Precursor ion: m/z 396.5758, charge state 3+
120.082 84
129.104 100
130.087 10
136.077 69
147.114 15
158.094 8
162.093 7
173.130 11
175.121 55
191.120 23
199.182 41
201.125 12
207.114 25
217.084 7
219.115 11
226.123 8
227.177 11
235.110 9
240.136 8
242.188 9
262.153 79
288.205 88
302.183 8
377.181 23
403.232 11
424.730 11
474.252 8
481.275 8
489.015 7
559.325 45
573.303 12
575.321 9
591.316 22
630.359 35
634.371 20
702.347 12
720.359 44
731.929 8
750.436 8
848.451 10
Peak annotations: 175.121 (y1 +R), 262.153 (y2 +S), 377.181 (y3 +D), 591.316 (y5 +TI), 720.359 (y6 +E), 848.451 (y7 +K), 424.730 (y7++), 481.275 (y8++ +L), 227.177 (b2 +LL), 158.094 (y1-NH3), 573.303 (y5-H2O), 702.347 (y6-H2O), 199.182 (a2)
Peptide: LLLKETIDSR, probability 0.99
Mods: none
Protein: Protein SLX4IP (SLX4IP, Q5VYV7)
Residues: 43-52
Species: Homo sapiens
Precursor neutral mass: 1186.706 Da
Residues the ladder does not order: T6-I7

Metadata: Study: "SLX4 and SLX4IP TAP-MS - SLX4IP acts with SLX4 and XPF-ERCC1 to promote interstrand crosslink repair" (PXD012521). The analysed material came from Homo sapiens. Sample details: strain: HEK293T; material: cells; genotype: stable expression of C-terminal SFB-tagged SLX4IP; treatment: mitomycin C; dose: 100 ng/ml; time: 24 h; extract: tandem affinity purification (streptavidin and S-protein beads). Protease used: trypsin. Acquisition details: instrument Q Exactive, fragmentation HCD.